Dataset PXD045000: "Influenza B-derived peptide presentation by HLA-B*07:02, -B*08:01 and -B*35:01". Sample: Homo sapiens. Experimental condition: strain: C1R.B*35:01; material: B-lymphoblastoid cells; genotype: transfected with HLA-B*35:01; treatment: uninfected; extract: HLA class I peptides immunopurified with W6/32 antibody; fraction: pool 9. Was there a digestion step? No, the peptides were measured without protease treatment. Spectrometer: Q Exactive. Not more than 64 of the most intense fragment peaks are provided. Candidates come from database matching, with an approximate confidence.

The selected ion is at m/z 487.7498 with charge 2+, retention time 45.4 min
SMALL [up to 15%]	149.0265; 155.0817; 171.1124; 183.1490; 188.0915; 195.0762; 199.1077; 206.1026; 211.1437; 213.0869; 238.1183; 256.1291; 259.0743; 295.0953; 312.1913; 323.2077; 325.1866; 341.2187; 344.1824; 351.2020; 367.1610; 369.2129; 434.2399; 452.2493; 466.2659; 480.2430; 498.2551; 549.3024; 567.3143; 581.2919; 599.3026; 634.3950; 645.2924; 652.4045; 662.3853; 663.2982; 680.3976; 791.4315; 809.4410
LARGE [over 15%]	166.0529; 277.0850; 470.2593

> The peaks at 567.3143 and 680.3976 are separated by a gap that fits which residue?
Delta = 113.0833; match: leucine or isoleucine (L/I) (residue mass 113.0841).

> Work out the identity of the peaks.
ion	m/z
y1	166.0529
y2	295.0953
y6	663.2982
b2	199.1077
b3	312.1913
b5	466.2659
b6	567.3143
b7	680.3976
b8	809.4410
y2-H2O	277.0850
y3-CH4SO	344.1824
y6-CH4SO	599.3026
y6-H2O	645.2924
b6-H2O	549.3024
b7-H2O	662.3853
b8-H2O	791.4315
a2	171.1124
a7	652.4045
internal PGT-H2O	238.1183
internal PGT	256.1291
internal IPGT	369.2129
internal PGTIE	498.2551

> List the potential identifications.
TPIPGTIEM(ox) 99%